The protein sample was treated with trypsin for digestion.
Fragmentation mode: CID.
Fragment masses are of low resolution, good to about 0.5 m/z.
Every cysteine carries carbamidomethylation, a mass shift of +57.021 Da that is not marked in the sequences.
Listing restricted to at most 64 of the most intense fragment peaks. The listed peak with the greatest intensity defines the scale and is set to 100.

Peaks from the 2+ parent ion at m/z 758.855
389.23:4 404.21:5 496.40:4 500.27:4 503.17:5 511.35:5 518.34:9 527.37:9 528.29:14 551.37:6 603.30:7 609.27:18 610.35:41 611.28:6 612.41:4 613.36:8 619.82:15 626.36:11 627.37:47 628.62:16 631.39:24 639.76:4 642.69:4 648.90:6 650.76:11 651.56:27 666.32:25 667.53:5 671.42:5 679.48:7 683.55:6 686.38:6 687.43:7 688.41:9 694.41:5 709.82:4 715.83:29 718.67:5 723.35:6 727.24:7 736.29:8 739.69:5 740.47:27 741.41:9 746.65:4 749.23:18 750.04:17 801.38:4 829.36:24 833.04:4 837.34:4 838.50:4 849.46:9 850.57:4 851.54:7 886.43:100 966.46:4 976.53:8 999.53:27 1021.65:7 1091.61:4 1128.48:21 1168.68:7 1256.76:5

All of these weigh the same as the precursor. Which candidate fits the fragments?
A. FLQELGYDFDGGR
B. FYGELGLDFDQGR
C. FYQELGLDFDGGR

Selected: A, FLQELGYDFDGGR. The counts of b and y ions that match are 16 for A, 4 for B and 6 for C.

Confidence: 99%
Ions assigned: [(404.21, "y4"), (551.37, "y5"), (666.32, "y6"), (829.36, "y7"), (886.43, "y8"), (999.53, "y9"), (1128.48, "y10"), (389.23, "b3"), (518.34, "b4"), (631.39, "b5"), (688.41, "b6"), (851.54, "b7"), (966.46, "b8"), (619.82, "y11-H2O 2+"), (613.36, "b5-H2O"), (671.42, "b6-NH3"), (603.30, "a5")]